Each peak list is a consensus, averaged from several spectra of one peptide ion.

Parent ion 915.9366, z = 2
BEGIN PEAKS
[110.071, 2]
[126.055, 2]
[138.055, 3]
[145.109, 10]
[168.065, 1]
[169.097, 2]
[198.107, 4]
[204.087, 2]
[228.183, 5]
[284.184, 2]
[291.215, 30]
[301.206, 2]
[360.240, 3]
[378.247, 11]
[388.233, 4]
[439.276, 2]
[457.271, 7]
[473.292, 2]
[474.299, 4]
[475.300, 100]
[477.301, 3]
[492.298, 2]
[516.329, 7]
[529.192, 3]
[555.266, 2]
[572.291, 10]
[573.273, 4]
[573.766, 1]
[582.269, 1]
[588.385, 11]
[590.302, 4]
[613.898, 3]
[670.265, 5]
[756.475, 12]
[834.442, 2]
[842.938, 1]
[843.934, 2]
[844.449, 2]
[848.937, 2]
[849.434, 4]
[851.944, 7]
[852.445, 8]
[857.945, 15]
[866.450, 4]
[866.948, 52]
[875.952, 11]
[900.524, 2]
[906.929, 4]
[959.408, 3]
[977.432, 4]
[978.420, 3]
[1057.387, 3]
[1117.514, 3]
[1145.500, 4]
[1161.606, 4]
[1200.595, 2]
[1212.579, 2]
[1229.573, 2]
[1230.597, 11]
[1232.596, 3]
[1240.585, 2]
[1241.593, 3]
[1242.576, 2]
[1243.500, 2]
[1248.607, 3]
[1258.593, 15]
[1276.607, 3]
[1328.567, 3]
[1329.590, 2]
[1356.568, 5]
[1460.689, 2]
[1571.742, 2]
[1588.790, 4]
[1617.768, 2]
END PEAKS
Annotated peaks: y_1 +K(+144.10) at 291.22 | y_2 +S at 378.25 | y_3 +P at 475.30 | y_4 +L at 588.39 | y_6 +PA at 756.48 | y_8 +GS at 900.52 | y_10 +TC(+57.02) at 1161.61 | b_1 +(+144.10)-R at 301.21 | b_4 +SS(+79.97)D at 670.27 | b_10 at 1243.50 | b_11 +L at 1356.57 | y_2-H2O at 360.24 | b_3-H3PO4 at 457.27 | b_4-H3PO4 at 572.29 | b_8-H3PO4 at 977.43 | b_8-H2O at 1057.39 | b_8-H2O^2 at 529.19 | b_10-H3PO4 at 1145.50 | b_11-H3PO4 at 1258.59 | a_11 at 1328.57 | precursor-H3PO4^2 at 866.95 | precursor-H2O^2 at 906.93 | int(PA) at 169.10 | tag ion at 145.11 | b_8-H3PO4 M+1 at 978.42 | a_11 M+1 at 1329.59
Match: (+144.10)-RSS(+79.97)DTC(+57.02)GSPALPSK(+144.10)
Estimated probability: 75%
Alternative assignments: (+144.10)-RS(+79.97)SDTC(+57.02)GSPALPSK(+144.10) [25%]
These differ only in where the modification sits.
Protein: Amyloid beta A4 precursor protein-binding family B member 1-interacting protein (Apbb1ip, Q8R5A3)
Position in protein: 530-543
Organism: Mus musculus

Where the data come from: The sample was taken from Mus musculus. Ions fragmented via HCD.